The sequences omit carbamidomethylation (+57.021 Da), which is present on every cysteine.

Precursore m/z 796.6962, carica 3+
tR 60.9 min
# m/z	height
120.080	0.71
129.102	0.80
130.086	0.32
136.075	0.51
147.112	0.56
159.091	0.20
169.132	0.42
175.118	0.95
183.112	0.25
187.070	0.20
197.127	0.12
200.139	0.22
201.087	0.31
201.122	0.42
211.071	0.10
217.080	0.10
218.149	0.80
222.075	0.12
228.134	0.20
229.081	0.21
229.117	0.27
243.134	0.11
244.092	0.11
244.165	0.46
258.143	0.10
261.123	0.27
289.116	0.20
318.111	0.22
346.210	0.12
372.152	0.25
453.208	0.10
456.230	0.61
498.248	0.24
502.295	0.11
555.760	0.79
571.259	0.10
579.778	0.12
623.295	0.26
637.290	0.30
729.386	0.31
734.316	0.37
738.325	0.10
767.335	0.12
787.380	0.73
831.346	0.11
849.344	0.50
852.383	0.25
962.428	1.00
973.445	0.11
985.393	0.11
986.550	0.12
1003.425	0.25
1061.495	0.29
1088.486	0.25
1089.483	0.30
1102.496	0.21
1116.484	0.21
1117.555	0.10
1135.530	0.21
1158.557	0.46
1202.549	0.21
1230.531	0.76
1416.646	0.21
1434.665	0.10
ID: [+26.0157]-DSFDDRGPSLNPVLDYDHGSR (80%)
Measured neutral mass: 2387.067 Da
Peaks accounted for: 962.428 (y8), 175.118 (y1), 1230.531 (b11), 120.080 (imm. F), 456.230 (y4), 136.075 (imm. Y), 849.344 (y7), 1158.557 (y10), 734.316 (y6), 201.087 (a2), 1061.495 (y9), 229.081 (b2), 1116.484 (b10), 579.778 (y10²⁺), 985.393 (b9-H2O), 571.259 (y5), 211.071 (b2-H2O)

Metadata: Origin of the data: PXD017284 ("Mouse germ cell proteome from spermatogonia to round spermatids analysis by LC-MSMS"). Taxon: Mus musculus. Proteolytic enzyme: trypsin. The fragmentation method was HCD, and the measurements were made on Q Exactive HF.